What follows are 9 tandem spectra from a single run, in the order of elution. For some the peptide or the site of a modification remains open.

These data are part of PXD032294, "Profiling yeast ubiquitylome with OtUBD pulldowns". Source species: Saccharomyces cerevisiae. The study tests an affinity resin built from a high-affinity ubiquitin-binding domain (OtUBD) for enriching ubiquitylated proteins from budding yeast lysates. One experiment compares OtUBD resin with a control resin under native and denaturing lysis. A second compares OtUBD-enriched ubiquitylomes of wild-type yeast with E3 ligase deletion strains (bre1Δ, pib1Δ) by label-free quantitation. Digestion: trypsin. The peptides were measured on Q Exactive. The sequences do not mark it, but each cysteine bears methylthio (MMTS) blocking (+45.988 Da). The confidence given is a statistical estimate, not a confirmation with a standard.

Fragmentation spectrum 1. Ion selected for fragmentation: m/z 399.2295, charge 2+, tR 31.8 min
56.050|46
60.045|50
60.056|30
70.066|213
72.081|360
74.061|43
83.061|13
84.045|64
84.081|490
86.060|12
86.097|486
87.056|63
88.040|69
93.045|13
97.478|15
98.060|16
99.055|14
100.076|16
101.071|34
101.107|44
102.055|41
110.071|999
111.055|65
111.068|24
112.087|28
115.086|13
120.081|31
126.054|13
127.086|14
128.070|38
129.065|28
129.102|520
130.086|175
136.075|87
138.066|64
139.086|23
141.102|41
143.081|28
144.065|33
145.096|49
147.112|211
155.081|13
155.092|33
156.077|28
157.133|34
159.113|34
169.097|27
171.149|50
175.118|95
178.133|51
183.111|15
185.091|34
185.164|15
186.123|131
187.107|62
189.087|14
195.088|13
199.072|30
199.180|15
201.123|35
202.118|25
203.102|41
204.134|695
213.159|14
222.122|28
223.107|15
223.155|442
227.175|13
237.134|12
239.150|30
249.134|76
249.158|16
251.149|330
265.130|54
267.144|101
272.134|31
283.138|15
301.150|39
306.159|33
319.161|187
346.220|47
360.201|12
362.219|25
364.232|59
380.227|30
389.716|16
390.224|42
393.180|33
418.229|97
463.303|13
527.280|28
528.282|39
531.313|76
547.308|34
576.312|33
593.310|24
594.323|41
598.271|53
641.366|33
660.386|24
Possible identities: no confident match
Measured neutral mass: 796.444 Da

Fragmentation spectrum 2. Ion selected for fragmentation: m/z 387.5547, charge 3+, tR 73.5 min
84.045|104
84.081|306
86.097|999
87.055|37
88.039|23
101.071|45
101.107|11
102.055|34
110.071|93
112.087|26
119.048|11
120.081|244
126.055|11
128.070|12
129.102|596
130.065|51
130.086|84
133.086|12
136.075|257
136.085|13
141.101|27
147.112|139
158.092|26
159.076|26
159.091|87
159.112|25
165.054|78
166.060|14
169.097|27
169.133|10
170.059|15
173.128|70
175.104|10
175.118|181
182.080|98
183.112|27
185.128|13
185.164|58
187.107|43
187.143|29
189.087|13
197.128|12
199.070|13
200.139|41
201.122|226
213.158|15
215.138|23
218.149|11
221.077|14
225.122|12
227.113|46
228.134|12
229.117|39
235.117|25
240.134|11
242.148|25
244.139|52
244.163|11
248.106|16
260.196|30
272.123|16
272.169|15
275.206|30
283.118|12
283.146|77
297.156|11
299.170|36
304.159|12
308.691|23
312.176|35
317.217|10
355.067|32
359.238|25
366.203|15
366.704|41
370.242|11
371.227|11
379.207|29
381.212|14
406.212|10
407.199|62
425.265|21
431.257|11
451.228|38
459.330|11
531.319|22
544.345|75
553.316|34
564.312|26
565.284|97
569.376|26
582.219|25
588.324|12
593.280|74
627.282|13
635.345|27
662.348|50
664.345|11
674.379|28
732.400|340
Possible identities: {"IDAKPALFER via the M+1 peak": "95%"}
Chemical formula: C53H86N14O15
Intensity explained: 45%
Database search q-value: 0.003
From protein: Sister chromatid cohesion protein 1 (MCD1, Q12158)
Protein's organism: Saccharomyces cerevisiae
Measured neutral mass: 1159.642 Da (M+1 peak)
Order not shown by the fragments: I1-D2, A3-K4
Annotation: 84.045 (Imm-E-H2O), 84.081 (Imm-K-NH3), 86.097 (Imm-L/I), 88.039 (Imm-D), 101.107 (Imm-K), 102.055 (Imm-E), 112.087 (Imm-R-NH3), 120.081 (Imm-F), 158.092 (y1-NH3), 175.118 (y1), 201.122 (a2), 229.117 (b2), 304.159 (y2), 366.704 (y6(2+)), 381.212 (prec-H2O(3+)), 451.228 (y3), 564.312 (y4), 635.345 (y5), 732.400 (y6)

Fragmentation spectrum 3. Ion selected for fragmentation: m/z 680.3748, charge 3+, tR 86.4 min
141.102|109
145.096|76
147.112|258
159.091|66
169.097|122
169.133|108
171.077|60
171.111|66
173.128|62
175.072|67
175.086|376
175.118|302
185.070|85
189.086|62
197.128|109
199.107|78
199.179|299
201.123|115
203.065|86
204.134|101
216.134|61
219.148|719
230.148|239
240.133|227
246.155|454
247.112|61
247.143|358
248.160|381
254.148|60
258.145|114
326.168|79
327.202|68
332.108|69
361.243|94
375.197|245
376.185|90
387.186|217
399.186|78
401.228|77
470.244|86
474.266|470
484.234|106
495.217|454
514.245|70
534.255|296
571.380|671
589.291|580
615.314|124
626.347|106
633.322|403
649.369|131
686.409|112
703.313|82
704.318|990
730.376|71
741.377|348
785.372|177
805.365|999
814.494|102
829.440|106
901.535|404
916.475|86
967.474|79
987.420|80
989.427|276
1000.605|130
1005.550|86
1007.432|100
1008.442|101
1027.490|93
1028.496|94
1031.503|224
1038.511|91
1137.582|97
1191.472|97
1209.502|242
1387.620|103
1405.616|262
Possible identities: {"APTKLDDPEAVSKDPLLTK via the M+1 peak": "99%"}
Chemical formula: C90H152N22O31
Intensity explained: 28%
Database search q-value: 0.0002
From protein: Exosome complex exonuclease DIS3 (DIS3, Q08162)
Protein's organism: Saccharomyces cerevisiae
Measured neutral mass: 2038.103 Da (M+1 peak)
Order not shown by the fragments: A1-P2, T3-D6, P8-E9, P15-L16
Annotation: 141.102 (a2), 147.112 (y1), 169.097 (b2), 230.148 (y2-H2O), 240.133 (int(AVS-H2O)), 248.160 (y2), 258.145 (int(AVS)), 326.168 (int(DPL)), 327.202 (int(PTK)), 361.243 (y3), 387.186 (int(EAVS)), 484.234 (b9(2+)), 571.380 (y5), 626.347 (b6), 649.369 (y12(2+)), 686.409 (y6), 741.377 (b7), 814.494 (y7), 901.535 (y8), 967.474 (b9), 1000.605 (y9), 1038.511 (b10), 1137.582 (b11)

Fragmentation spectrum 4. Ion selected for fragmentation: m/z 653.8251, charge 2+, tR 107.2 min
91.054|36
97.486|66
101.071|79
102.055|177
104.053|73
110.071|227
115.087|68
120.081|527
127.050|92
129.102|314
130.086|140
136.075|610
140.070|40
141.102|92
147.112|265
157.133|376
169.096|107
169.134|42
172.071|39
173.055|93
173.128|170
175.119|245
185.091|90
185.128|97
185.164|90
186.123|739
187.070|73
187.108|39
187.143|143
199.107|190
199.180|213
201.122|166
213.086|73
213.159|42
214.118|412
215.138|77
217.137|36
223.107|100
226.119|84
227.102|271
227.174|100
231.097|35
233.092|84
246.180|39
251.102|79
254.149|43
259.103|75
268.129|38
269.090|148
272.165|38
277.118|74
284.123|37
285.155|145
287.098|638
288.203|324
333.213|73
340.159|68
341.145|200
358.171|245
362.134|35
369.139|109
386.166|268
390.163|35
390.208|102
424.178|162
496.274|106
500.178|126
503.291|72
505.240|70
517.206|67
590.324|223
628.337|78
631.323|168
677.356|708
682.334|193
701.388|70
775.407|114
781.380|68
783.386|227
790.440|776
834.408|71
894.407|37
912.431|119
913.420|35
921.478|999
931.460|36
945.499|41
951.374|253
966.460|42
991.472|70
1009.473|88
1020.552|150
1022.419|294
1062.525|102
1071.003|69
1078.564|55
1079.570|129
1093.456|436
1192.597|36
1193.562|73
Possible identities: {"N[+0.9840]GNVMLSSLTNR": "60%", "NGN[+0.9840]VMLSSLTNR": "35%"}
From protein: Uncharacterized protein YOL098C (YOL098C, Q12496)
Protein's organism: Saccharomyces cerevisiae
Measured neutral mass: 1305.636 Da
Annotation (first sequence): 104.053 (Imm-M), 173.055 (b2), 175.119 (y1), 259.103 (a3), 269.090 (b3-H2O), 287.098 (b3), 358.171 (a4), 369.139 (b4-NH3), 386.166 (b4), 390.208 (y3), 500.178 (b5-NH3), 503.291 (y4), 517.206 (b5), 590.324 (y5), 677.356 (y6), 790.440 (y7), 921.478 (y8), 1020.552 (y9)

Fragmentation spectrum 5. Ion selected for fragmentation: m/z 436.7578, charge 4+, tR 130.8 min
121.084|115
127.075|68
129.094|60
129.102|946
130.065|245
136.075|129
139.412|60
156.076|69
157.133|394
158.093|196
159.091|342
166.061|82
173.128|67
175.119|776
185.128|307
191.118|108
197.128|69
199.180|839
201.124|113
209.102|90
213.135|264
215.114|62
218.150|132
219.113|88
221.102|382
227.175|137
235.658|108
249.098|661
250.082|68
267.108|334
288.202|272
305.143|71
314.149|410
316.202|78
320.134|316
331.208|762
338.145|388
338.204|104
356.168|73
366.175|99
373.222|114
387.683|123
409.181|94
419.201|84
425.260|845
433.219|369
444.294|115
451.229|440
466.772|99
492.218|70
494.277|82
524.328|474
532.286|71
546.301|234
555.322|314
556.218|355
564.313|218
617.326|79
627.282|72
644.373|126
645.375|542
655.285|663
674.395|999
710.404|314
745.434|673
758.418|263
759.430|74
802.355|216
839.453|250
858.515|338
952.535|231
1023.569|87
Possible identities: {"LLKLDHALEWVHLR via the M+1 peak": "99%"}
Chemical formula: C82H131N23O19
Intensity explained: 29%
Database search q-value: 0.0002
From protein: Lysophospholipase NTE1 (NTE1, Q04958)
Protein's organism: Saccharomyces cerevisiae
Measured neutral mass: 1743.002 Da (M+1 peak)
Order not shown by the fragments: K3-H6
Annotation: 158.093 (y1-NH3), 159.091 (Imm-W), 175.119 (y1), 199.180 (a2), 213.135 (y3(2+)), 227.175 (b2), 288.202 (y2), 366.175 (int(LDH)), 425.260 (y3), 451.229 (int(HALE)), 524.328 (y4), 710.404 (y5), 839.453 (y6), 952.535 (y7), 1023.569 (y8)

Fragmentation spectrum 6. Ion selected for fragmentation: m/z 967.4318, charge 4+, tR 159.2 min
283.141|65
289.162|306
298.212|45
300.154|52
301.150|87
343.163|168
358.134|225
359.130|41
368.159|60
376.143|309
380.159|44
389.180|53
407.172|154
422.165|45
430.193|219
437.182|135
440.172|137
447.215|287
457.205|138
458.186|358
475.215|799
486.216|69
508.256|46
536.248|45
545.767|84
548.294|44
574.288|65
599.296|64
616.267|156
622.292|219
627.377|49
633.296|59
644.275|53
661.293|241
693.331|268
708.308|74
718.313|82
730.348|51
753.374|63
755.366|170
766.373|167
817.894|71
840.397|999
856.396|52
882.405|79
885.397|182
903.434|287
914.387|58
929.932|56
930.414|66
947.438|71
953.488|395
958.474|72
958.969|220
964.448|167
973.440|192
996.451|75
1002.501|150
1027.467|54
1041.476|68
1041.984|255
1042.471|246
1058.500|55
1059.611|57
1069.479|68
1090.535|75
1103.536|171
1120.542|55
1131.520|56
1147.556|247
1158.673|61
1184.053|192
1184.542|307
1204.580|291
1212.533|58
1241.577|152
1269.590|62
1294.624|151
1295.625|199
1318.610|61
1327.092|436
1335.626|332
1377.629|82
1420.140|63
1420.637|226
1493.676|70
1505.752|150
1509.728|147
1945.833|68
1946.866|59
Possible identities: {"SSSNVWGYFSVGNN[+0.9840]GNIHSFSDSQFGHIFAFGENR": "70%", "SSSNVWGYFSVGNNGN[+0.9840]IHSFSDSQFGHIFAFGENR": "20%", "SSSNVWGYFSVGN[+0.9840]NGNIHSFSDSQFGHIFAFGENR": "5%"}
From protein: Acetyl-CoA carboxylase (ACC1, Q00955)
Protein's organism: Saccharomyces cerevisiae
Measured neutral mass: 3865.698 Da
Annotation (first sequence): 283.141 (int(SNV-H2O)), 289.162 (y2), 301.150 (int(SNV)), 358.134 (b4-H2O), 368.159 (int(GYF)), 376.143 (b4), 407.172 (int(WGY)), 457.205 (b5-H2O), 458.186 (b5-NH3), 475.215 (b5), 545.767 (y9(2+)), 574.288 (y10(2+)), 622.292 (y5), 633.296 (a6), 644.275 (b6-NH3), 661.293 (b6), 693.331 (y6), 718.313 (b7), 755.366 (y13(2+)), 840.397 (y7), 856.396 (y15(2+)), 929.932 (y16(2+)), 953.488 (y8), 964.448 (y17-H2O(2+)), 973.440 (y17(2+)), 1041.984 (y18(2+)), 1069.479 (y29(3+)), 1090.535 (y9), 1131.520 (b31(3+)), 1147.556 (y10), 1184.053 (y21(2+)), 1241.577 (y22(2+)), 1294.624 (y11), 1295.625 (y11 M+1), 1327.092 (y24(2+)), 1420.140 (y26(2+)), 1493.676 (y27(2+)), 1509.728 (y13)

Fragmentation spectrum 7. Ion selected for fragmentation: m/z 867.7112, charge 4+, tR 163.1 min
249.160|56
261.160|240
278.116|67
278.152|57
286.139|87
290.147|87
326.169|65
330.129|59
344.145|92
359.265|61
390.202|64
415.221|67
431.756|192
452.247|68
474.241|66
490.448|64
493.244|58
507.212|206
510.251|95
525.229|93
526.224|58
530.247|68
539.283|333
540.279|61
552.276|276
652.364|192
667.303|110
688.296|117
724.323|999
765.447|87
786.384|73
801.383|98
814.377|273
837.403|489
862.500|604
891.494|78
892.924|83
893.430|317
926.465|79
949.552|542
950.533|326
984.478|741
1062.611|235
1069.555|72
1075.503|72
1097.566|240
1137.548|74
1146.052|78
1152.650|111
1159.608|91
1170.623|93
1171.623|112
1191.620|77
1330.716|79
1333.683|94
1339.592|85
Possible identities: {"SLVDDLYSQYTESKPHVLSQILSPLISAYAK via the M+2 peak": "90%"}
Chemical formula: C158H249N37O50
Intensity explained: 33%
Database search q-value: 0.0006
From protein: Exocyst complex component EXO70 (EXO70, P19658)
Protein's organism: Saccharomyces cerevisiae
Measured neutral mass: 3466.816 Da (M+2 peak)
Order not shown by the fragments: S1-D4, L6-Y7, Q9-Q20, A28-K31
Annotation: 330.129 (int(VDD)), 344.145 (int(DDL)), 415.221 (b4), 431.756 (y8(2+)), 452.247 (y4), 530.247 (b5), 539.283 (y5), 652.364 (y6), 765.447 (y7), 862.500 (y8), 893.430 (b8), 949.552 (y9), 1062.611 (y10), 1137.548 (b20-NH3(2+)), 1146.052 (b20(2+)), 1330.716 (y24(2+))

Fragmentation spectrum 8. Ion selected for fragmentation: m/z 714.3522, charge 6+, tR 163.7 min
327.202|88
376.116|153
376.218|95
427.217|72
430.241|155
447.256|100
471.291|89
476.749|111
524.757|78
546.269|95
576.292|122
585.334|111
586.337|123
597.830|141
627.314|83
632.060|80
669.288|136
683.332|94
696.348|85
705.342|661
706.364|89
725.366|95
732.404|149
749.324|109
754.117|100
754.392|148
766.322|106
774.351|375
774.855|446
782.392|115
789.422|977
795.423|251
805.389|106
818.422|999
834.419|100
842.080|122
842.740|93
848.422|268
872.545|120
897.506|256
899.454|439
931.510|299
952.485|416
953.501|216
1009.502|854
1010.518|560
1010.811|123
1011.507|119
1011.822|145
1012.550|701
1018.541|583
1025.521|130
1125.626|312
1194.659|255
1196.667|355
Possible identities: {"EDKDILHVDIPVTRPDILHACDIMEDAAVGYGFNNLPK via the M+1 peak": "60%"}
Measured neutral mass: 4280.070 Da (M+1 peak)
Annotation: 376.116 (int(MED)), 471.291 (y4), 476.749 (y8(2+)), 524.757 (b9-NH3(2+)), 546.269 (y10-NH3(2+)), 585.334 (y5), 586.337 (y5 M+1), 683.332 (y13(2+)), 696.348 (b6-H2O), 732.404 (y6), 789.422 (y7), 952.485 (y8), 1009.502 (y9), 1010.811 (b26(3+))

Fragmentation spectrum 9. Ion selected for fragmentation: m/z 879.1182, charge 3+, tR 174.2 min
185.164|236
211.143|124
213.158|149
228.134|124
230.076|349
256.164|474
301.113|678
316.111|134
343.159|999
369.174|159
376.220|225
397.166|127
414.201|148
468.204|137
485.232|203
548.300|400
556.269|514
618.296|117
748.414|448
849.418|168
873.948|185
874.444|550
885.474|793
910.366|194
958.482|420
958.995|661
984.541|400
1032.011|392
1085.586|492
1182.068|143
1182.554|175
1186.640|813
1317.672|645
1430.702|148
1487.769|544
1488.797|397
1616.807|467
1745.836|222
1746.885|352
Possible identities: {"NLTMKDAIN[+0.9840]M[+15.9949]TLSISPEWLQRR via the M+1 peak": "45%", "NLTMKDAINM[+15.9949]TLSISPEWLQ[+0.9840]RR via the M+1 peak": "5%"}
Measured neutral mass: 2634.333 Da (M+1 peak)
Annotation (first sequence): 228.134 (b2), 874.444 (b16(2+)), 984.541 (y7), 1032.011 (b18(2+)), 1317.672 (prec(2+))